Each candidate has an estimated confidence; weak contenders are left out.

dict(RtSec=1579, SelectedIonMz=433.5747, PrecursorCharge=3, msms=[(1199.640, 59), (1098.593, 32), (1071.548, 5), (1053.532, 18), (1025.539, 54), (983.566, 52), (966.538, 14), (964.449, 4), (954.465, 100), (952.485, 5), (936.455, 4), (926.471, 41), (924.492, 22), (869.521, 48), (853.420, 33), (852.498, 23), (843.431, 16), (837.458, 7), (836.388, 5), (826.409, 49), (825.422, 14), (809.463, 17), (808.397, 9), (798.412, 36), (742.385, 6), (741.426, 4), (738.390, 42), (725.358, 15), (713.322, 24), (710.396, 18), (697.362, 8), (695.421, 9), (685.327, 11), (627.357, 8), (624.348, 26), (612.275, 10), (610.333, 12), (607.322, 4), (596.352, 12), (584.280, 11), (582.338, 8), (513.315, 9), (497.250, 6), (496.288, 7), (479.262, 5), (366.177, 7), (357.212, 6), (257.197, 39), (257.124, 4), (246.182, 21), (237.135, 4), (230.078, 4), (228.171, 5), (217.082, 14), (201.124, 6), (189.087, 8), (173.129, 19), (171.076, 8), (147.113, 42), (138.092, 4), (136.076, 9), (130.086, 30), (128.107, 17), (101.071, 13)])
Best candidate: VTDNPRELQVK, probability 99%
Theoretical neutral mass: 1297.6990 Da
Error: +2.5 ppm
Bonds covered: 6 of 10
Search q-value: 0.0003
Source protein: Modulator of apoptosis 1 (MOAP1, Q96BY2)
Residues: 243-253
Observed mass: 1297.702 Da
Residues whose order the peaks leave open: P5-Q9
Annotated peaks:
- immonium Q, 101.071
- y1-17, 130.086
- y1, 147.113
- a2, 173.129
- b2, 201.124
- y2-18, 228.171
- y2, 246.182
- y3-17, 357.212
- internal PREL, 496.288
- internal NPRE, 497.250
- internal PRELQ, 624.348
- y7-17, 852.498
- y7, 869.521
- y8-17, 966.538
- y8, 983.566
- a9, 1025.539
- b9, 1053.532
- y9, 1098.593
- y10, 1199.640

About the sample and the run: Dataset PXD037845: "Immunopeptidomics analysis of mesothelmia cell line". The sample was prepared from Homo sapiens. The analysis was done without digesting the sample with a protease. Measurements were performed with Orbitrap Fusion as the instrument.